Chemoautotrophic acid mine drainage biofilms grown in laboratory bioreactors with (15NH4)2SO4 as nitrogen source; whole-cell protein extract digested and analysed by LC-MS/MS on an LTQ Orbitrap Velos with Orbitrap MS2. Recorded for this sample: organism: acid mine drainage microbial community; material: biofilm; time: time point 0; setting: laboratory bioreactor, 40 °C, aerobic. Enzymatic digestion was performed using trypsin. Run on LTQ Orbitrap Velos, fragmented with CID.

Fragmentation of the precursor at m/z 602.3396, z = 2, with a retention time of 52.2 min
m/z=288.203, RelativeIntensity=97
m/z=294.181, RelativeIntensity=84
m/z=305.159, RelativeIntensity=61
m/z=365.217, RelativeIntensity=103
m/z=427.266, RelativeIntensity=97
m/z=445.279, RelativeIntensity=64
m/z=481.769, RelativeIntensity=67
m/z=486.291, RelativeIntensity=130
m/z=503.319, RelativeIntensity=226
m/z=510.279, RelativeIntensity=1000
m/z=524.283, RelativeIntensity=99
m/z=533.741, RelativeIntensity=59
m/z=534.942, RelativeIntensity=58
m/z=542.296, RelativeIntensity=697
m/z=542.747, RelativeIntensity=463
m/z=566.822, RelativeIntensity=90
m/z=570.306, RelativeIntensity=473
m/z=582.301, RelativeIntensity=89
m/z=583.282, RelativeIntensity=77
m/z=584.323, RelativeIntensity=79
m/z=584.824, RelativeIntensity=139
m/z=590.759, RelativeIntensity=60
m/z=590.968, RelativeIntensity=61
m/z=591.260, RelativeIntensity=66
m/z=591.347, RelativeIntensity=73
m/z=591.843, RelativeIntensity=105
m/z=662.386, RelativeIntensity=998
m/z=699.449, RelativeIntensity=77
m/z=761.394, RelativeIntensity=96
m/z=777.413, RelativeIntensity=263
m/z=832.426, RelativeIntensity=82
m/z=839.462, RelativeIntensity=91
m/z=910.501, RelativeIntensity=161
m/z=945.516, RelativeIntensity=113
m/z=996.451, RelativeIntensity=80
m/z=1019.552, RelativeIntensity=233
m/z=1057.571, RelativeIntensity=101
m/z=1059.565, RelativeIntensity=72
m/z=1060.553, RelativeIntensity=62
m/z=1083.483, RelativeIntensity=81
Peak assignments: 294.181 -> y2; 365.217 -> y3; 662.386 -> y6; 777.413 -> y7; 481.769 -> y9^2; 1019.552 -> y10; 510.279 -> y10^2; 566.822 -> y11^2; 427.266 -> b5; 542.296 -> b6; 839.462 -> b9; 910.501 -> b10; 1057.571 -> b11; 524.283 -> b6-18
Proposed sequence: AIGGKDPSIAFK
ID confidence: 0.99
Next best: none close
Molecular formula: C55H90N14O16; Mass error: -1.1 ppm; Cleavages seen: 8 of 11; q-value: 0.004; Termini: one end was not made by the enzyme; Stretches of unproven order: G4-K5, P7-I9